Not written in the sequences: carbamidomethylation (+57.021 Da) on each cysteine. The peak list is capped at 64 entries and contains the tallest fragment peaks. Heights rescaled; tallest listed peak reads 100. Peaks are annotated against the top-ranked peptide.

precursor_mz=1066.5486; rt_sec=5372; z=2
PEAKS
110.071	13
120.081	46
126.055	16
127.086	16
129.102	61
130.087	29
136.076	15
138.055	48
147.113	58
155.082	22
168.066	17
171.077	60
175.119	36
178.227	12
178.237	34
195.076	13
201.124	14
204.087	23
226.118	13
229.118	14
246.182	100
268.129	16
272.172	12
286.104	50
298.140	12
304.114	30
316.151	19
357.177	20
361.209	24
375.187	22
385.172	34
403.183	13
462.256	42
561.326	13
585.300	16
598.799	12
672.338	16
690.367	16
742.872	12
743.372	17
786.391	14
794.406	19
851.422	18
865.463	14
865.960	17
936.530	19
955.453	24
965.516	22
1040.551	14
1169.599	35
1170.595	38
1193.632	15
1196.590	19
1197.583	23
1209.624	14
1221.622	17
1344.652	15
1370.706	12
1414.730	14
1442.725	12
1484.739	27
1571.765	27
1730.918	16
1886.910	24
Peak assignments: y1 +K = 147.113 | y2 +V = 246.182 | y3 +D = 361.209 | y4 +T = 462.256 | y5 +V = 561.326 | y6 +E = 690.367 | y15(2+) = 865.463 | y17(2+) +TV = 965.516 | b3 +SDT = 304.114 | b4 +V = 403.183 | b9 = 955.453 | b11 +LQ = 1196.590 | b11(2+) = 598.799 | b12(2+) +F = 672.338 | b13 +V = 1442.725 | b14 +E = 1571.765 | b14(2+) = 786.391 | b17 +VTD = 1886.910 | y1-H2O = 129.102 | y1-NH3 = 130.087 | b3-H2O = 286.104 | b4-H2O = 385.172 | a4 = 375.187 | a13 = 1414.730 | internal TV = 201.124 | internal DL = 229.118 | internal DTV-H2O = 298.140 | internal DTV = 316.151 | internal DLQ = 357.177 | F immonium = 120.081 | y15(2+) isotope = 865.960 | b11 isotope = 1197.583
Proposed sequence: SDTVPSPRDLQFVEVTDVK
Confidence: 99%
Other possibilities: none
Modified residues: none
Calculated mass: 2131.0797 Da
Error: +1.4 ppm
Cleavages seen: 12 of 18
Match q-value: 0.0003
Species: Homo sapiens
Observed mass: 2131.083 Da

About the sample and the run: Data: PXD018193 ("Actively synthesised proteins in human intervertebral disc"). Taxon: Homo sapiens. Experimental condition: material: nucleus pulposus; treatment: ex vivo explant culture with heavy arginine and lysine in hypoxia (1% oxygen); time: 7 days; medium: arginine- and lysine-free alpha-MEM with 10% dialysed FBS, Arg6 and Lys4. Proteins were digested with trypsin. For these measurements the instrument was Orbitrap Fusion Lumos and fragmentation was done by HCD.